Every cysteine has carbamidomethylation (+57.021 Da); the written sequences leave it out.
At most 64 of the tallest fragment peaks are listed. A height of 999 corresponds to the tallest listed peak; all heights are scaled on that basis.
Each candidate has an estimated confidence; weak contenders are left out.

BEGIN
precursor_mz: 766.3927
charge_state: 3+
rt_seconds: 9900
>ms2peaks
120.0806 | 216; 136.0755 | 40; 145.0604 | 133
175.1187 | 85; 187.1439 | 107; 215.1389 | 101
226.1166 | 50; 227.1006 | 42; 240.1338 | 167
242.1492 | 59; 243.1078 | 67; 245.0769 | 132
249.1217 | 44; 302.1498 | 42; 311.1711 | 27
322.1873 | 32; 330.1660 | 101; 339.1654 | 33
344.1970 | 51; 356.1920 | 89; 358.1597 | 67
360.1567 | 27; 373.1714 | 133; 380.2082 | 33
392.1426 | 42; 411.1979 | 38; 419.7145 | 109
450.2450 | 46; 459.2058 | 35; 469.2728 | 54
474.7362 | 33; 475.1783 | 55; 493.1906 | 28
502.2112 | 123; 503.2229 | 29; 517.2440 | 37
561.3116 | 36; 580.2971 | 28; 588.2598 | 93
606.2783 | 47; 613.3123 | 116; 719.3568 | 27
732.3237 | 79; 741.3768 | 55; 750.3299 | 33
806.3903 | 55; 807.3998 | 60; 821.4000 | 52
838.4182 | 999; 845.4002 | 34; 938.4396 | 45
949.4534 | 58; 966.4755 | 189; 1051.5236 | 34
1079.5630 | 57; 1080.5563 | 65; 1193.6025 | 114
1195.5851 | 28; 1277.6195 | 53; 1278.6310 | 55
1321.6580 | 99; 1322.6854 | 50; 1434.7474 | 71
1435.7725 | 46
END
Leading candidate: (+43.01)-TLDEFTIIQNLQPQYQFR (fairly high, 90%)
Mods: carbamylation on the N-terminus
Elemental formula: C104H157N27O32
Backbone bonds with an ion: 14 of 17
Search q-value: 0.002
Order not shown by the fragments: L2-D3, F5-T6, P13-Q14
Fragment matches: 175.1187 y1; 322.1873 y2; 450.2450 y3; 613.3123 y4; 838.4182 y6; 419.7145 y6²⁺; 966.4755 y7; 1079.5630 y8; 1193.6025 y9; 1321.6580 y10; 1434.7474 y11; 145.0604 b1; 373.1714 b3; 502.2112 b4; 750.3299 b6; 821.4000 y6-NH3; 411.1979 y6-NH3²⁺; 949.4534 y7-NH3; 240.1338 b2-H2O; 732.3237 b6-H2O; 845.4002 b7-H2O; 187.1439 int. TI-CO; 215.1389 int. TI; 226.1166 int. QP; 242.1492 int. IQ; 243.1078 int. QN; 245.0769 int. DE; 249.1217 int. FT; 356.1920 int. IQN; 358.1597 int. LDE; 392.1426 int. DEF; 469.2728 int. IIQN; 493.1906 int. DEFT; 120.0806 imm(F); 136.0755 imm(Y)

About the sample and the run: Sample source (organism): Homo sapiens. Conditioned media (48 h supplement-free culture or L-PRF), 3 kDa ultrafiltration, BCA assay, 10 µg protein trypsin digested; 0.5 µg peptides on Ultimate 3000 nano-LC with Orbitrap Exploris 480, label-free quantitation. The sample: material: L-PRF conditioned medium; extract: conditioned medium, 3 kDa ultrafiltration. Digest: trypsin. Fragmentation: HCD.